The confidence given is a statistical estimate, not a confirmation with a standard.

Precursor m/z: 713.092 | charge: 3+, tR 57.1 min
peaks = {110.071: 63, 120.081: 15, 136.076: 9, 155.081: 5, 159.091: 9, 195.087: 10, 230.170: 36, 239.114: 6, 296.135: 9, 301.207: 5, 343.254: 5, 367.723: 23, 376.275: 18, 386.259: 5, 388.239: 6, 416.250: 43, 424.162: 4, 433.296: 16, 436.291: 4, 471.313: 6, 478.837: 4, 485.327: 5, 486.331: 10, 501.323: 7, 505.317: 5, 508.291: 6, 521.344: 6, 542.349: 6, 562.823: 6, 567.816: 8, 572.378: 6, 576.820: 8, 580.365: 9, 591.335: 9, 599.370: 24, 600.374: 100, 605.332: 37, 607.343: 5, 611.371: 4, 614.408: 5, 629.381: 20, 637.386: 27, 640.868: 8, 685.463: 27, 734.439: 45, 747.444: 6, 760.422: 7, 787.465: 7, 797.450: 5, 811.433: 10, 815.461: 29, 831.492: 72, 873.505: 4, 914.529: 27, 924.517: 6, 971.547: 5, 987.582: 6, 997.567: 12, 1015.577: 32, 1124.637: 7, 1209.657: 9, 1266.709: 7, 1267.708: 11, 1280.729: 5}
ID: [+229.1629]-K[+229.1629]VQGIGWYLEEK[+229.1629]
Conf.: probable, 90%
Molecular formula: C92[13C]12H164N19[15N]3O25
Explained intensity: 10%
Marked peaks:
imm. Y	136.076
imm. W	159.091
intact tag	230.170
y1+	376.275
b4++	436.291
y2+	505.317
b6++	521.344
y4+	747.444
Probably mixed in: [+229.1629]-LQASWVTHGVPPGFGK[+229.1629]/3 at m/z 713.74, with y2+ 433.296, b2+ 471.313, b3+ 542.349, y3+ 580.365, b4+ 629.381, y4+ 637.386, y5+ 734.439, b5+ 815.461, y6+ 831.492, b6+ 914.529, y8+ 987.582, b7+ 1015.577, y9+ 1124.637, b9+ 1209.657

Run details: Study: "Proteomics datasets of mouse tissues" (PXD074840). Taxonomy: Mus musculus. The sample was digested using trypsin. Acquired on Orbitrap Exploris 240 with HCD.